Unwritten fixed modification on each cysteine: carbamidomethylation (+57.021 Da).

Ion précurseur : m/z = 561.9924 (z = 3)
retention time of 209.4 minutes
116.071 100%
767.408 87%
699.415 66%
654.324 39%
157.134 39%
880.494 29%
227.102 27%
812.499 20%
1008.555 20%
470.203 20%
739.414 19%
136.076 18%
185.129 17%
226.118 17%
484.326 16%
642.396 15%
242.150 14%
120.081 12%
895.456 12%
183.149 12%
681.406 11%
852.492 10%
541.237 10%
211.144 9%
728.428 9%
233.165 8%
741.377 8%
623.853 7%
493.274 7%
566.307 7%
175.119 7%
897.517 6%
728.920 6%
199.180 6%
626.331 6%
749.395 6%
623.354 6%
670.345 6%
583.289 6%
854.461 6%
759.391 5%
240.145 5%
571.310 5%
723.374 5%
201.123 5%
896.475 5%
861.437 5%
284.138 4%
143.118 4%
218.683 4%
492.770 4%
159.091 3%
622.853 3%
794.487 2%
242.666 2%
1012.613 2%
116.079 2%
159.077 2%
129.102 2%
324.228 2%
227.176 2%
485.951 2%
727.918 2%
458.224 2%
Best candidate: AIASDITSLIGGTPLVR
Posterior probability: 99%
Mods: none
Molecular formula: C74H130N20O24
Calculated monoisotopic mass: 1682.9567 Da
Error: -0.8 ppm
Share of listed intensity explained: 27%
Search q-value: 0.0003
Neutral mass: 1682.955 Da
Assigned peaks: 157.134 = a2, 175.119 = y1, 185.129 = b2, 242.666 = y4²⁺, 458.224 = b5, 484.326 = y4, 571.310 = b6, 642.396 = y6, 681.406 = y7-H2O, 699.415 = y7, 741.377 = b8-H2O, 759.391 = b8, 794.487 = y8-H2O, 812.499 = y8, 854.461 = b9-H2O, 1012.613 = y10

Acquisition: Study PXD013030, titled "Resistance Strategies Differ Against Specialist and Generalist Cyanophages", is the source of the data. The sample: organism: Synechococcus; treatment: cyanophage infection. Protease: trypsin. Peptides were fragmented with HCD and the spectra were recorded on Q Exactive.